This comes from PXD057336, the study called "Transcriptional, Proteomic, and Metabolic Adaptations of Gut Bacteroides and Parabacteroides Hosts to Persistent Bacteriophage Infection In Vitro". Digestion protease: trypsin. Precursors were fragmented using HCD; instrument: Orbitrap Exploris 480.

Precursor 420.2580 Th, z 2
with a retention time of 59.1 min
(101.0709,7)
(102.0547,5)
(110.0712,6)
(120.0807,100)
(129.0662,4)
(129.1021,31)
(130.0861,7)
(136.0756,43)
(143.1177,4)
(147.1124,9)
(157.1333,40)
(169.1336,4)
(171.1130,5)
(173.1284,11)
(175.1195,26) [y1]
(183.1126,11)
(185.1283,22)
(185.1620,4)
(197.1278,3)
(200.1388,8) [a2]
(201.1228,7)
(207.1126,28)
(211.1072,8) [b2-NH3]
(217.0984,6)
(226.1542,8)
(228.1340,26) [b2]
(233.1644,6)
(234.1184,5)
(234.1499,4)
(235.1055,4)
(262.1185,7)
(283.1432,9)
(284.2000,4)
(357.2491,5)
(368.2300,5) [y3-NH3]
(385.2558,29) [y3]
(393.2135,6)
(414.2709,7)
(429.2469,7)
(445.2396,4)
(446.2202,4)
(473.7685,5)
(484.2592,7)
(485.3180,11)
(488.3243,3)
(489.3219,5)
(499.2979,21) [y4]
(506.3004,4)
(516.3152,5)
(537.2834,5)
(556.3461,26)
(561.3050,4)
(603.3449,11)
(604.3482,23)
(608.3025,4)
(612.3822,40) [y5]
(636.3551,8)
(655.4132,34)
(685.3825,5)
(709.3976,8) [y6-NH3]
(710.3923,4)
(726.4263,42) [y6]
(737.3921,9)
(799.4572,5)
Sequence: INLNPLR
How sure: 0.99
Matched intensity: 26%
Bond coverage: 5 of 6
Probable co-eluting peptide: ALVAAGPKL (2+), giving 185.1283 is b2; 357.2491 is y3; 414.2709 is y4; 556.3461 is y6; 655.4132 is y7